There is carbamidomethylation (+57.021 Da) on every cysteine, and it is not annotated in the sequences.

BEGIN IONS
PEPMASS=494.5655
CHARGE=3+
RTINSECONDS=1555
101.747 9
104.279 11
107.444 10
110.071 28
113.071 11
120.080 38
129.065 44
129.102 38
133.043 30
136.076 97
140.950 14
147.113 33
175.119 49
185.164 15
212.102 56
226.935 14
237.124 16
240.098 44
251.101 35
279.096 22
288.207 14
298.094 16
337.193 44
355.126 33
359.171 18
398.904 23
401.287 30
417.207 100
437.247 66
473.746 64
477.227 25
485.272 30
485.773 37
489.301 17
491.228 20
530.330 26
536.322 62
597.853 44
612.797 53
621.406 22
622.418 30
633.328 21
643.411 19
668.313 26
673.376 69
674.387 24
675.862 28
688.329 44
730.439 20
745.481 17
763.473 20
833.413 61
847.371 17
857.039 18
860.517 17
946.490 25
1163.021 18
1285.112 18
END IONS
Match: EQDYLCHVYVR
Match confidence: 99%
Molecular formula: C65H96N18O20S | Theoretical neutral mass: 1480.6769 Da | Precursor error: -1.5 ppm | Share of listed intensity explained: 50% | Observed mass: 1480.675 Da
Assignments: imm. H = 110.07 | imm. C(cam) = 133.04 | imm. Y = 136.08 | y1+ = 175.12 | b2-H2O+ = 240.10 | internal DY-CO = 251.10 | internal DY = 279.10 | internal CH = 298.09 | y5++ = 337.19 | b3-H2O+ = 355.13 | y6++ = 417.21 | y3+ = 437.25 | y7++ = 473.75 | y4+ = 536.32 | y9++ = 612.80 | y10-NH3++ = 668.31 | y5+ = 673.38 | y6+ = 833.41 | y7+ = 946.49

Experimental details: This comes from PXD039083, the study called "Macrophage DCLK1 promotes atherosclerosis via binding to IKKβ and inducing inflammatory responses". In terms of species, the sample is from Homo sapiens. Recorded for this sample: strain: HEK293T; material: cell lysate immunoprecipitate; genotype: Flag-DCLK1 overexpression; extract: co-immunoprecipitation. Digest: trypsin. Instrument and fragmentation method: Q Exactive Plus, HCD.